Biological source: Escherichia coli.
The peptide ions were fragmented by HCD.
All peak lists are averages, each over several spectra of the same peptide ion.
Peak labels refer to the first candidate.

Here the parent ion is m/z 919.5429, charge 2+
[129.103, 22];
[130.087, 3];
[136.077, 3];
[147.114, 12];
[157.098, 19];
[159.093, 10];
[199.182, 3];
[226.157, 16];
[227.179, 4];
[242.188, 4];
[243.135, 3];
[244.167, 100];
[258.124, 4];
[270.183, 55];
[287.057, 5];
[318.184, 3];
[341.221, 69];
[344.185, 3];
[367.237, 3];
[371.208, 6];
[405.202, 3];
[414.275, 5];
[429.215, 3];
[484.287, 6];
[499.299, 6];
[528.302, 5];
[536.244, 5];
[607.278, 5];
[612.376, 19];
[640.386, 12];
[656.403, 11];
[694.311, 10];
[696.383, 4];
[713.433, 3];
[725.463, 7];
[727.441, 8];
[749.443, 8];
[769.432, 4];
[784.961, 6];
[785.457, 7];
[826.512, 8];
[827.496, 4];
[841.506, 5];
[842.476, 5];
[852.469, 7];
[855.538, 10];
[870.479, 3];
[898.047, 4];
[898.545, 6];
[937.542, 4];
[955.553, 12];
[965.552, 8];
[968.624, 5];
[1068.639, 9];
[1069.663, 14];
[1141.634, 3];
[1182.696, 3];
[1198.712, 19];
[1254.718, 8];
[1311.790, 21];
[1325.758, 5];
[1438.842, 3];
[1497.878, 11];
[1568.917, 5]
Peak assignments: 147.114 [y1]; 244.167 [y2]; 414.275 [y4]; 656.403 [y6]; 727.441 [y7]; 855.538 [y8]; 968.624 [y9]; 1069.663 [y10]; 1198.712 [y11]; 1311.790 [y12]; 1497.878 [y13]; 749.443 [y13 2+]; 1568.917 [y14]; 784.961 [y14 2+]; 841.506 [y15 2+]; 157.098 [b1]; 270.183 [b2]; 341.221 [b3]; 640.386 [b5]; 769.432 [b6]; 870.479 [b7]; 1182.696 [b10]; 130.087 [y1-NH3]; 226.157 [y2-H2O]; 852.469 [b7-H2O]; 965.552 [b8-H2O]; 129.103 [a1]; 242.188 [a2]; 842.476 [a7]; 243.135 [int(LE)]; 258.124 [int(AW)]; 344.185 [int(LET)]; 371.208 [int(LAW)]; 429.215 [int(WLE)]; 159.093 [immonium W]; 785.457 [y14 2+ isotope]
Peptide call: [Carbamyl]-LLAWLETLKAELGIPK, probability 0.99
Mods: carbamylation on the N-terminus; Theoretical neutral mass: 1837.0713 Da; Intensity explained: 76%; Protein's organism: Escherichia coli; Order not fixed by the main ion series: E11-L12, G13-I14